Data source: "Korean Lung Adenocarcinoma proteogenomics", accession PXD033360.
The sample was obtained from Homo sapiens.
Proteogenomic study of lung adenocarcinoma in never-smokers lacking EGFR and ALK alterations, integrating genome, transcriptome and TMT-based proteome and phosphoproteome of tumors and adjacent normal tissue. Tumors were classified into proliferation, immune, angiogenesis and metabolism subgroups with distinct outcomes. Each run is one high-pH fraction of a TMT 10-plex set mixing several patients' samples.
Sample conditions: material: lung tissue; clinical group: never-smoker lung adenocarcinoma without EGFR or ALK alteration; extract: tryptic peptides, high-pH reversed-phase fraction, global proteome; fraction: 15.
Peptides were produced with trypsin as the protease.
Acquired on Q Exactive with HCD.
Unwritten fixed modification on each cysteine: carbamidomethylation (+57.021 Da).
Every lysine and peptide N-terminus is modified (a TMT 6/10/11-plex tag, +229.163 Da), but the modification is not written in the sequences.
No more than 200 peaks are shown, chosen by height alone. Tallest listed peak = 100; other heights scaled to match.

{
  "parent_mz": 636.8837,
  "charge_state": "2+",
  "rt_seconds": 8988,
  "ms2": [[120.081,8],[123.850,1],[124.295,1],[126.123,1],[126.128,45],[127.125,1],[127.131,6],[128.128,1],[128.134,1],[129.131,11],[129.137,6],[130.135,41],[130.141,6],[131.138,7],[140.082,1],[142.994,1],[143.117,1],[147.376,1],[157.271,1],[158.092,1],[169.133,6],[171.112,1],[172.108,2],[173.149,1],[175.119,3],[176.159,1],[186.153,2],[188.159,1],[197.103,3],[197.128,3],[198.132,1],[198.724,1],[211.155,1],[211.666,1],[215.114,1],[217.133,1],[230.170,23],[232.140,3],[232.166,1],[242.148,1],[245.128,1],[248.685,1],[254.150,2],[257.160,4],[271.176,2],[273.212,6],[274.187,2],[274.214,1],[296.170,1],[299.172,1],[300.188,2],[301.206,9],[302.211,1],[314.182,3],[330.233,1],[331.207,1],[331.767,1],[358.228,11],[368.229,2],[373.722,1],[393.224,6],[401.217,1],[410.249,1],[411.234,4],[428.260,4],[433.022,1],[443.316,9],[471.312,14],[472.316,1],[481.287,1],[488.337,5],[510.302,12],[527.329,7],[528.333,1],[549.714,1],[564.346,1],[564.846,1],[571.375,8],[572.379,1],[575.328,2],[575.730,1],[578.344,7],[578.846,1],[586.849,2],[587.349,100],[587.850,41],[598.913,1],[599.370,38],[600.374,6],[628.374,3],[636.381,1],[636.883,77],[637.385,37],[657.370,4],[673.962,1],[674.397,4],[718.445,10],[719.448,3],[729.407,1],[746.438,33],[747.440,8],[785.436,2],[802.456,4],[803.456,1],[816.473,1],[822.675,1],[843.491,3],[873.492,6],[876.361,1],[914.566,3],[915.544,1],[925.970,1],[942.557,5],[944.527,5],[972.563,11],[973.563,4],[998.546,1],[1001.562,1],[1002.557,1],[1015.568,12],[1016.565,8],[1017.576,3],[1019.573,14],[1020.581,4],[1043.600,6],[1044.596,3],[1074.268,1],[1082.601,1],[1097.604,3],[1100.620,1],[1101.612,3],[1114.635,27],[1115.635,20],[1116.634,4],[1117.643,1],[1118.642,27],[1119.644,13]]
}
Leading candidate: AGLQFPVGRV (secure)
PTMs: only the fixed ones; Elemental formula: C56[13C]4H98N15[15N]O14; Mass error: -1.9 ppm; Matched intensity: 59%; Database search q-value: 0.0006; Observed mass: 1271.753 Da; Termini: one end was not made by the enzyme; Stretches of unproven order: none
Peak annotations:
m/z 636.883: precursor²⁺
m/z 126.128: reporter
m/z 130.135: reporter
m/z 599.370: b4
m/z 637.385: precursor²⁺ 13C
m/z 746.438: b5
m/z 230.170: cleaved tag
m/z 471.312: b3
m/z 510.302: y5-NH3
m/z 358.228: b2
m/z 972.563: y9
m/z 129.131: reporter
m/z 718.445: a5
m/z 443.316: a3
m/z 301.206: b1
m/z 747.440: b5 13C
m/z 571.375: a4
m/z 120.081: Imm-F
m/z 131.138: reporter
m/z 527.329: y5
m/z 578.344: b9²⁺
m/z 273.212: a1
m/z 127.131: reporter
m/z 129.137: reporter
m/z 130.141: reporter
m/z 169.133: internal PV-CO
m/z 600.374: b4 13C
m/z 942.557: b7
m/z 973.563: y9 13C
m/z 802.456: y7
m/z 674.397: y6
m/z 257.160: y2-NH3
m/z 657.370: y6-NH3
m/z 914.566: a7
m/z 197.128: internal PV
m/z 628.374: precursor-NH3²⁺
m/z 314.182: y3-NH3
m/z 843.491: b6
m/z 719.448: a5 13C
m/z 785.436: y7-NH3
m/z 254.150: internal PVG
m/z 274.187: y2
m/z 331.207: y3
m/z 472.316: b3 13C
m/z 578.846: b9²⁺ 13C
m/z 126.123: reporter
m/z 528.333: y5 13C
m/z 803.456: y7 13C
m/z 915.544: y8
m/z 729.407: b5-NH3
m/z 127.125: reporter
m/z 245.128: internal FP
m/z 171.112: internal GL
m/z 217.133: internal FP-CO
m/z 330.233: a2
m/z 401.217: internal FPVG
m/z 410.249: internal PVGR
m/z 128.128: reporter
m/z 572.379: a4 13C
m/z 299.172: internal GLQ
m/z 274.214: a1 13C
m/z 302.211: b1 13C
m/z 242.148: internal LQ
m/z 128.134: reporter
m/z 198.132: internal PV 13C
m/z 143.117: internal GL-CO